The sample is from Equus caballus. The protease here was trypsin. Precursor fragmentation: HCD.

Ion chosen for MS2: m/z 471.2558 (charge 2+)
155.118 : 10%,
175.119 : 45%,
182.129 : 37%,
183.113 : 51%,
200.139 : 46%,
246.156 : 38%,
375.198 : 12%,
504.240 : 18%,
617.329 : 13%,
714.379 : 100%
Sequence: QVPIEEAR - near certain, 99%
Modifications: none
Formula: C40H68N12O14
Bonds covered: 6 of 7
Protein: small monomeric GTPase (RALB, A0A9L0TDR8)
Location: 196-203
Taxon: Equus caballus
Measured neutral mass: 940.497 Da
Residues the ladder does not order: Q1-V2
Marked peaks: 175.119 = y1; 200.139 = a2; 246.156 = y2; 375.198 = y3; 504.240 = y4; 617.329 = y5; 714.379 = y6